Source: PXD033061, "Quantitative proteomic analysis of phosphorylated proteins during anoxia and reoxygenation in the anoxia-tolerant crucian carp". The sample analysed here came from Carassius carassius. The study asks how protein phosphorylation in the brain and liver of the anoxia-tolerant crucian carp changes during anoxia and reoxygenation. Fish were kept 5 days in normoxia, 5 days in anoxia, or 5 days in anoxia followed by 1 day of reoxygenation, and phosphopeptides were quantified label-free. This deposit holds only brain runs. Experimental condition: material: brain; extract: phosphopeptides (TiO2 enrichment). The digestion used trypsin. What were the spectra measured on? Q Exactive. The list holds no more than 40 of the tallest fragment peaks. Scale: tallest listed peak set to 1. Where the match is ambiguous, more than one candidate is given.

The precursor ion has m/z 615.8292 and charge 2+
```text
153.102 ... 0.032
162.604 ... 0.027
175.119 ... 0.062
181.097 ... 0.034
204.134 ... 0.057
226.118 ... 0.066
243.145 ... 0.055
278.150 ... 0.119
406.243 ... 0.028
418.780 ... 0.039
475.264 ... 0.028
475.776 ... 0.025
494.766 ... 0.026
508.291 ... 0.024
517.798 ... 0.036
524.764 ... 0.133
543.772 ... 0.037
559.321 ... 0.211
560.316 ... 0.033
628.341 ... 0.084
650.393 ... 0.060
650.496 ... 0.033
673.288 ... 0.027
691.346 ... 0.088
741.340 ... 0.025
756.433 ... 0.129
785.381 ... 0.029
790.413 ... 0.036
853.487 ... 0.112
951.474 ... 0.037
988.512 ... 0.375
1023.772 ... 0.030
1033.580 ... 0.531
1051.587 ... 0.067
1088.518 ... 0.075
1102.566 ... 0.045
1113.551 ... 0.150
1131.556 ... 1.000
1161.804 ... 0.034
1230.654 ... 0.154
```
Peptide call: KNPTVMDQIGK
Reliability: 99%
Modifications: none
Molecular formula: C52H91N15O17S
Calculated monoisotopic mass: 1229.6438 Da
Peak assignments:
204.134	y2+
226.118	b2-NH3+
243.145	b2+
494.766	y9++
691.346	y6+
790.413	y7+
988.512	y9+
1102.566	y10+
1230.654	parent+